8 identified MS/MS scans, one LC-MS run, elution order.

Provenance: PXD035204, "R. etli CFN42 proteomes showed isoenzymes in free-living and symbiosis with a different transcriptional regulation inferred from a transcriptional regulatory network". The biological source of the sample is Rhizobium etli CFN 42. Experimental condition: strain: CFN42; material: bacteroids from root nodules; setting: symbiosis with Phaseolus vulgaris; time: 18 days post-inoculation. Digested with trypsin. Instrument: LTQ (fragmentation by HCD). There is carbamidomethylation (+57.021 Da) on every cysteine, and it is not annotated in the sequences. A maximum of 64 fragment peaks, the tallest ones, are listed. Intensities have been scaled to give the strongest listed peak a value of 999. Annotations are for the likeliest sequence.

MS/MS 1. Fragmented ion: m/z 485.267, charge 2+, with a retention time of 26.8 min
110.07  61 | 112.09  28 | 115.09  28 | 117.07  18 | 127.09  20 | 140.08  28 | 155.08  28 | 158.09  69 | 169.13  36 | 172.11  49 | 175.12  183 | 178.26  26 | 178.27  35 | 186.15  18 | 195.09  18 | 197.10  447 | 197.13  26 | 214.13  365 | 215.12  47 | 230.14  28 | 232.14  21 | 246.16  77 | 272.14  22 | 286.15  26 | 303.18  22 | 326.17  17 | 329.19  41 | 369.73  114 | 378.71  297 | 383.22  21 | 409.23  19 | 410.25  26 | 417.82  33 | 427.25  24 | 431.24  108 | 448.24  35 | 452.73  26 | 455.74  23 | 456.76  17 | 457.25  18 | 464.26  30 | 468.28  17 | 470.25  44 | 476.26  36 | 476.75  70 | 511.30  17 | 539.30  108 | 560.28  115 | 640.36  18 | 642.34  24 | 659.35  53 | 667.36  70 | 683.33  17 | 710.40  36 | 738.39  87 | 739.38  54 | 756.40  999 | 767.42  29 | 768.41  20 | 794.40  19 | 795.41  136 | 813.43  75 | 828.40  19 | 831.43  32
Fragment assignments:
ion	m/z
imm(R-NH3)	112.09
y1-NH3+	158.09
PV-CO internal	169.13
y1+	175.12
b2-NH3+	197.10
PV internal	197.13
b2+	214.13
y2-NH3+	215.12
y2+	232.14
y3-NH3+	286.15
y3+	303.18
PVE internal	326.17
y7++	378.71
b4+	410.25
y4+	431.24
y8-NH3++	448.24
y8++	456.76
y8++ isotope	457.25
parent-H2O++	476.26
parent-NH3++	476.75
a5+	511.30
b5+	539.30
y5+	560.28
y6+	659.35
b6+	667.36
a7+	710.40
b7+	738.39
y7-NH3+	739.38
y7+	756.40
a8+	767.42
b8+	795.41
Match: GRPVEQAGR
ID confidence: secure
Lower-ranked matches: none

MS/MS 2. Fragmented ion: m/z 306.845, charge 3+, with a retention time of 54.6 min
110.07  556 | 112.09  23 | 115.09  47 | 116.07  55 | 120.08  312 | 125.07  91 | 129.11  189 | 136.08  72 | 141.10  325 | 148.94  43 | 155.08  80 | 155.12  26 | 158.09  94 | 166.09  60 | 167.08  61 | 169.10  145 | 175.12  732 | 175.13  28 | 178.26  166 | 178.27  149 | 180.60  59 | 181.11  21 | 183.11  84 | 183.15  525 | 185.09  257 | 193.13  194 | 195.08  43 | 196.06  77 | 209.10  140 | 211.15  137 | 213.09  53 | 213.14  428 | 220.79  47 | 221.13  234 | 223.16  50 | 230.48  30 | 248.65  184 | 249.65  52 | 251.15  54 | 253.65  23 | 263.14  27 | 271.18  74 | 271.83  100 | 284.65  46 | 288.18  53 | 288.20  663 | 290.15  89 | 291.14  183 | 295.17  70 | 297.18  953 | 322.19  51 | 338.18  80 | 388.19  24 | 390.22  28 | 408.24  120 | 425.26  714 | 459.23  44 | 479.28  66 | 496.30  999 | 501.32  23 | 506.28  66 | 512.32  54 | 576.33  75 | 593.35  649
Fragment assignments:
ion	m/z
imm(H)	110.07
imm(R-NH3)	112.09
PA-CO internal	141.10
y1-NH3+	158.09
PA internal	169.10
y1+	175.12
AH-CO internal	181.11
PL-CO internal	183.15
a2+	185.09
b2-H2O+	195.08
AH internal	209.10
PL internal	211.15
b2+	213.09
y3++	213.14
HL-CO internal	223.16
y4++	248.65
HL internal	251.15
y2-NH3+	271.18
y2+	288.20
y5++	297.18
AHL internal	322.19
y3-NH3+	408.24
y3+	425.26
y4-NH3+	479.28
y4+	496.30
y5-NH3+	576.33
y5+	593.35
Match: DPLPAHLR
ID confidence: secure
Lower-ranked matches: none

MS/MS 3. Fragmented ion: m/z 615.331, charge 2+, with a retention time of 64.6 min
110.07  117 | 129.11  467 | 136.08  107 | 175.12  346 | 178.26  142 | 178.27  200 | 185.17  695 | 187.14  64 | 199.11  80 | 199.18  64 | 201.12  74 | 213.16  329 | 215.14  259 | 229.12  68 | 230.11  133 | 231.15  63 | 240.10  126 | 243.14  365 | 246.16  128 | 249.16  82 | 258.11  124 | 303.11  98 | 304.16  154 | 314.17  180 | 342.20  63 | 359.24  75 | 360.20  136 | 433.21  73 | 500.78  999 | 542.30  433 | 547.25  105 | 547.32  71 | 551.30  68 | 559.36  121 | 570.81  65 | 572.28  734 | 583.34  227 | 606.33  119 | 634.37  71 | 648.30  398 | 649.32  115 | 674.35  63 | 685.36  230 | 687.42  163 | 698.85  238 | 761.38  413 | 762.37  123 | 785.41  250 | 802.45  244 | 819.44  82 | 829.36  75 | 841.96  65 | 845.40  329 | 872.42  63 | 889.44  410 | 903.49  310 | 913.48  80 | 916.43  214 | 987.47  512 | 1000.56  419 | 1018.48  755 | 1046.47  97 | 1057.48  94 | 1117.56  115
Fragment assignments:
ion	m/z
y1+	175.12
b3+	230.11
y2+	246.16
y3+	359.24
y9++	500.78
y10-H2O++	542.30
y10++	551.30
y5+	559.36
y11-H2O++	570.81
parent-H2O++	606.33
y6+	687.42
y7-NH3+	785.41
y7+	802.45
y8+	903.49
Match: AGTPTDQSLIAR
ID confidence: secure
Lower-ranked matches: none

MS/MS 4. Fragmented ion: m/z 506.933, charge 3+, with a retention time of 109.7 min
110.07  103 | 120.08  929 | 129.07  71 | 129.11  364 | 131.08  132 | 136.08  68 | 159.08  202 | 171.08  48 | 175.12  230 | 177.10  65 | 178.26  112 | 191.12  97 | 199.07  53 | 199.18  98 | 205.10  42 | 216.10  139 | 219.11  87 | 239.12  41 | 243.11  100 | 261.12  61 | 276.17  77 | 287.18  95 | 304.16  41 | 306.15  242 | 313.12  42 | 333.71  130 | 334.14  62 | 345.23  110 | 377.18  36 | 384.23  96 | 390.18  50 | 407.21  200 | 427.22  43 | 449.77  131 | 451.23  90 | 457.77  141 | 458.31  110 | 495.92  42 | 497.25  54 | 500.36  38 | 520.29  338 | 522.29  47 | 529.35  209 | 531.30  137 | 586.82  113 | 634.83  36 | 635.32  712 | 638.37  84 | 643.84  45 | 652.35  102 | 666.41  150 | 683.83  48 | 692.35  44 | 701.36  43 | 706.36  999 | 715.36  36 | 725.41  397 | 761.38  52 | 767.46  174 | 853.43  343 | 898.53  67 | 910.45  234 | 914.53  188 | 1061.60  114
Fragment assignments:
ion	m/z
imm(H)	110.07
imm(F)	120.08
y1+	175.12
b2-NH3+	199.07
b2+	216.10
b3-NH3+	313.12
y6++	333.71
y3+	345.23
y7++	384.23
NQF internal	390.18
y8++	457.77
y4+	458.31
y9-H2O++	522.29
y5+	529.35
y9++	531.30
y10-NH3++	586.82
y11-NH3++	643.84
y11++	652.35
y6+	666.41
y7+	767.46
y8+	914.53
y9+	1061.60
Match: TNNQFFTHALGLR
ID confidence: secure
Lower-ranked matches: none
Likely co-fragmented peptide: TGFADLMTR, 2+, precursor 506.25. Ions: b2+ 159.08, y2+ 276.17, b3+ 306.15, b4+ 377.18, y3+ 407.21, y4+ 520.29, y5+ 635.32, y6+ 706.36, y7+ 853.43, y8+ 910.45

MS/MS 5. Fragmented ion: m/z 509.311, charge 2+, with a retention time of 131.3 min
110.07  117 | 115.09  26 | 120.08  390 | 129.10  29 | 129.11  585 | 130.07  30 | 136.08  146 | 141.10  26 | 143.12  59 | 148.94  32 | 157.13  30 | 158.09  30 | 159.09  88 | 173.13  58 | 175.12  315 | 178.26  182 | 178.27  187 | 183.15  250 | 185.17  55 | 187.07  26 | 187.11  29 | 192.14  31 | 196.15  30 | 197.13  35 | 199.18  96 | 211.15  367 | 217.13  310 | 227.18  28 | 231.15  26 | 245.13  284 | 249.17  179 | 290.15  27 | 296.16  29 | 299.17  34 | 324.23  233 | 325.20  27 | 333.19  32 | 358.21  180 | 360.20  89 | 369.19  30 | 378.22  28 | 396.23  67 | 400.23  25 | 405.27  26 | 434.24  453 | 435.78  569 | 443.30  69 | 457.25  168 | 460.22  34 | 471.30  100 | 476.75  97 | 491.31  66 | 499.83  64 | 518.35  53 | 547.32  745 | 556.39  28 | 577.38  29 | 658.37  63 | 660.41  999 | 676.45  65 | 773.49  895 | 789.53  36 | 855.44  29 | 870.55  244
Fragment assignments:
ion	m/z
imm(F)	120.08
y1-NH3+	158.09
y1+	175.12
PL-CO internal	183.15
LL-CO internal	199.18
PL internal	211.15
a2+	217.13
LL internal	227.18
b2+	245.13
PLL internal	324.23
y3+	333.19
b3+	358.21
y4+	434.24
y8++	435.78
a4+	443.30
b4+	471.30
y5+	547.32
y6+	660.41
y7+	773.49
y8+	870.55
Match: FPLLLTTGR
ID confidence: secure
Lower-ranked matches: none

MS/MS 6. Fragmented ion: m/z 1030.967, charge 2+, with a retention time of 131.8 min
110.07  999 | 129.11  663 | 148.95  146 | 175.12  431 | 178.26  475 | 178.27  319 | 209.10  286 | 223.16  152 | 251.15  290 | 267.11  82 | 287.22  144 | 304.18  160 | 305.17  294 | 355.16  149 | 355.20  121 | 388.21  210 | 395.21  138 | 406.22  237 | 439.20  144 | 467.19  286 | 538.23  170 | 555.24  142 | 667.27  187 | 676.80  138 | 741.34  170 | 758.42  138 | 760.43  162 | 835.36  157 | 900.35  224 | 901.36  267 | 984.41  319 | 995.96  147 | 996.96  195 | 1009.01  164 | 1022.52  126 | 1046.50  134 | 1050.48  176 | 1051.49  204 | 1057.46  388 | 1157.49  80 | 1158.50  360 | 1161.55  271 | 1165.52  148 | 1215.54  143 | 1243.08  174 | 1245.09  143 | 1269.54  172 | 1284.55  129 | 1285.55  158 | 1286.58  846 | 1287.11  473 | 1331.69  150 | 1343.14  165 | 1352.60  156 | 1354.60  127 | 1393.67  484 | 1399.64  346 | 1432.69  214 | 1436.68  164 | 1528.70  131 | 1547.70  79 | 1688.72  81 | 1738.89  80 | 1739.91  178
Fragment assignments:
ion	m/z
y1+	175.12
b4-H2O+	355.20
y3+	395.21
y4+	555.24
y6+	741.34
y7+	901.36
y9+	1057.46
y10+	1158.50
y11-NH3+	1269.54
y11+	1286.58
y12+	1399.64
y13+	1528.70
y14+	1688.72
Match: SALTCEIQTGVCSVCYGR
ID confidence: secure
Lower-ranked matches: none

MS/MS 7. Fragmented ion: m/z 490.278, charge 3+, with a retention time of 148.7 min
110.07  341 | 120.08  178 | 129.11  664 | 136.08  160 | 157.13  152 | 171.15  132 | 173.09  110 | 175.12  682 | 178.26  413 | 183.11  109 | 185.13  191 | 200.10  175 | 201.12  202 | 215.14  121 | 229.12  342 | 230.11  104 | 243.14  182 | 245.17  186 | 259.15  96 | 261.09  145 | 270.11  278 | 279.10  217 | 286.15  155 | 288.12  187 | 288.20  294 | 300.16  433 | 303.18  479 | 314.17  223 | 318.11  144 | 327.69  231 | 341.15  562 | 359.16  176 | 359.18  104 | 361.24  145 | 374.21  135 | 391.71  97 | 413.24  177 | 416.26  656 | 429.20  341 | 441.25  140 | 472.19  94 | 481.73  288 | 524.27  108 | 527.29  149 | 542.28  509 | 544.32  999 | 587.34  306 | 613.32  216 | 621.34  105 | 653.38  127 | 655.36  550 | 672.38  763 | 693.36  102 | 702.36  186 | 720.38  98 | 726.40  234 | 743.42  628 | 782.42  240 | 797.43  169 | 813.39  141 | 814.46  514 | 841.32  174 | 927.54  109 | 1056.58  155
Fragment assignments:
ion	m/z
AI-CO internal	157.13
y1+	175.12
AI internal	185.13
AQ internal	200.10
a2+	201.12
IE-CO internal	215.14
b2+	229.12
IE internal	243.14
y2-NH3+	286.15
b3+	300.16
y2+	303.18
AIE internal	314.17
b4+	413.24
y3+	416.26
DAIE internal	429.20
AQQL internal	441.25
b5-H2O+	524.27
y4-NH3+	527.29
b5+	542.28
y4+	544.32
y5+	672.38
y6+	743.42
y7+	814.46
y8+	927.54
y9+	1056.58
Match: LDAIEIAAQQLQR
ID confidence: secure
Lower-ranked matches: none

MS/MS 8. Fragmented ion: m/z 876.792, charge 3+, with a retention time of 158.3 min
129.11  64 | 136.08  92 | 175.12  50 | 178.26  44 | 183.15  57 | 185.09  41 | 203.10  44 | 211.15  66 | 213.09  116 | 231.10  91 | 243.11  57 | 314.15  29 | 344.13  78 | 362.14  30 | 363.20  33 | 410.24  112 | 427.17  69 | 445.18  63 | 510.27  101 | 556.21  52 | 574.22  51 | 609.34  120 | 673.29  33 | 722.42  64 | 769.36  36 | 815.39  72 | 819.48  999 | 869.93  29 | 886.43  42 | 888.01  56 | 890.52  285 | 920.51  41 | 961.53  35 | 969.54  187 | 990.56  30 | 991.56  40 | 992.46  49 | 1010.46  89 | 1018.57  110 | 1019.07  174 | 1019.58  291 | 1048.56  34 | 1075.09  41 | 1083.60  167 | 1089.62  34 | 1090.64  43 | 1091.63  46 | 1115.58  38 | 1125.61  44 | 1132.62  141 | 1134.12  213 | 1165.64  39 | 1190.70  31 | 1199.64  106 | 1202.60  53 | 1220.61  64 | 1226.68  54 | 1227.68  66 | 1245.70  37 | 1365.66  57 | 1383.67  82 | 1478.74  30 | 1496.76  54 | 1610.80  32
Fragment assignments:
ion	m/z
imm(Y)	136.08
y1+	175.12
PL-CO internal	183.15
a2+	203.10
PL internal	211.15
b2-H2O+	213.09
b2+	231.10
NQ internal	243.11
NQA internal	314.15
b3-H2O+	344.13
b3+	362.14
y3+	363.20
y7++	410.24
b4-H2O+	445.18
y4+	510.27
b5-H2O+	574.22
y5+	609.34
b6-H2O+	673.29
y6+	722.42
y7+	819.48
b14++	869.93
y15++	888.01
y8+	890.52
y16++	969.54
b8-H2O+	992.46
b8+	1010.46
y9+	1018.57
y17++	1019.07
y17++ isotope	1019.58
y18-NH3++	1075.09
y18++	1083.60
y10-NH3+	1115.58
y19-NH3++	1125.61
y10+	1132.62
y19++	1134.12
y20++	1199.64
b10-H2O+	1202.60
b10+	1220.61
y11-H2O+	1227.68
y11+	1245.70
b11-H2O+	1365.66
b11+	1383.67
b12-H2O+	1478.74
b12+	1496.76
b13+	1610.80
Match: ETMTEVYRPLYLNQAPLVFTSR
ID confidence: secure
Lower-ranked matches: none